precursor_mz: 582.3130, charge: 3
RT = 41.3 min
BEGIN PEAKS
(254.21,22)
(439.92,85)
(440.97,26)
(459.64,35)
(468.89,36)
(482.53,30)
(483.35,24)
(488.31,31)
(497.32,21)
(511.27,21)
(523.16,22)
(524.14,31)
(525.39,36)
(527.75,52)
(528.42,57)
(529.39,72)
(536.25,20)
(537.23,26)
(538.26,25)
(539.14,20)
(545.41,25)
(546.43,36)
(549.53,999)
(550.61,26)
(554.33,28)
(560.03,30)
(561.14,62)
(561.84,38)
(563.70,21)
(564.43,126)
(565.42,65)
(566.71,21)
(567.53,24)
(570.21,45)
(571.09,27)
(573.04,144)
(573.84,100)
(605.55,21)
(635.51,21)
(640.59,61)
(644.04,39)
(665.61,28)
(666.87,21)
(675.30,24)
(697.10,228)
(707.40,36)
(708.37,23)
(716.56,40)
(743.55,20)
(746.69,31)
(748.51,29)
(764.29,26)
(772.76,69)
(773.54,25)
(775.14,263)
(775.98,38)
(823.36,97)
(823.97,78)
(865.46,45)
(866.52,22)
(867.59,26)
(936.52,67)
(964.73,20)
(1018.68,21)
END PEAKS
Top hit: VPGVLASAGDDKM[+15.9949]SLIR
Match confidence: secure
Alternative assignments: none
Mods: oxidation on M13
Calculated monoisotopic mass: 1743.9189 Da
Precursor mass error: -1.0 ppm
Matched intensity: 44%
Backbone bonds with an ion: 6 of 16
Stretches of unproven order: L5-A6, S7-D10, D11-R17
Peak identities:
  254.21 b3
  439.92 y7^2
  537.23 b6
  549.53 y16^3
  697.10 y13^2
  775.14 y15^2
  823.36 y16^2
  867.59 b10

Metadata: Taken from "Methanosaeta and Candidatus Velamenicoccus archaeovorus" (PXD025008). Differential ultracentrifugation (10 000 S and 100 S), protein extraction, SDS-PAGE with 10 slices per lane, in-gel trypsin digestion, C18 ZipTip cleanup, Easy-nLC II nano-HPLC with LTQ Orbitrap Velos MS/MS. Sample conditions: run type: fraction series; organism: Methanosaeta and Candidatus Velamenicoccus archaeovorus (enrichment culture); material: cells; medium: methanogenic medium with limonene as carbon source; fraction: gel slice 02. For digestion, trypsin was used. Fragmentation: CID; instrument: LTQ Orbitrap Velos. MS2 resolution: low (0.5 m/z tolerance).